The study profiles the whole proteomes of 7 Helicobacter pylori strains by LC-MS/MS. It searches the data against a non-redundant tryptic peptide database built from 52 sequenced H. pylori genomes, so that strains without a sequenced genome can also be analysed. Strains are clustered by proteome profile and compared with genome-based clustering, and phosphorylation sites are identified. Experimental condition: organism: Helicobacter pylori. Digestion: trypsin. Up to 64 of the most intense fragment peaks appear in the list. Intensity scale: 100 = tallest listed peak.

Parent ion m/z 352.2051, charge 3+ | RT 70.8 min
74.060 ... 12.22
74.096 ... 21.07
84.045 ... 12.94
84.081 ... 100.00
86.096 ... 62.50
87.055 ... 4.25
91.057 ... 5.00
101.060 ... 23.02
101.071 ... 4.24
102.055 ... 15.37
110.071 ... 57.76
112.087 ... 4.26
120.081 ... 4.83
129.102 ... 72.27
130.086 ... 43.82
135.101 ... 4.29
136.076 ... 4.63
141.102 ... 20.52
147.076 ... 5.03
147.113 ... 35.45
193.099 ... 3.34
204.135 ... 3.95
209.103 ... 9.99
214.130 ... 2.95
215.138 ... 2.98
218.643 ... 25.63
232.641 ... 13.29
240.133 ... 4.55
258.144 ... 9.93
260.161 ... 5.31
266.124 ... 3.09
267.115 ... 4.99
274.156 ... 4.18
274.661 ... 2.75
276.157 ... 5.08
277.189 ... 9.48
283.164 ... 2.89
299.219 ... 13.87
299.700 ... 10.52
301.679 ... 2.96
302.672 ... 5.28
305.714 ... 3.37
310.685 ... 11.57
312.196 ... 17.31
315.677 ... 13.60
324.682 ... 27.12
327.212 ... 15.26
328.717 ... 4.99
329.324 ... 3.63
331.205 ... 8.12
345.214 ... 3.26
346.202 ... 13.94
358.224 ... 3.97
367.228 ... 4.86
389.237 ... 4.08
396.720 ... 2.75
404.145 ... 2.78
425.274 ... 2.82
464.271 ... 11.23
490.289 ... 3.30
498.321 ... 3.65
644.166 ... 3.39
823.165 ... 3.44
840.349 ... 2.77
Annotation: 147.113: y1 +K, 74.060: y1++, 276.157: y2 +E, 389.237: y3 +I, 490.289: y4 +T, 214.130: b1 +[+57.0215]-R, 327.212: b2 +L, 464.271: b3 +H, 232.641: b3++, 283.164: b4++ +T, 129.102: y1-H2O, 130.086: y1-NH3, 258.144: y2-H2O, 274.156: b4-H2O++, 324.682: b5-H2O++, 299.219: a2, 346.202: precursor-H2O+++, 215.138: int(TI), 84.045: imm E-H2O, 84.081: imm K-NH3, 86.096: imm L/I, 102.055: imm E, 110.071: imm H, 112.087: imm R-NH3
Sequence: [+57.0215]-RLHTTIEK
Match confidence: 65%
Not ruled out: RLH[+57.0215]TTIEK, probability 5%
Measured neutral mass: 1053.593 Da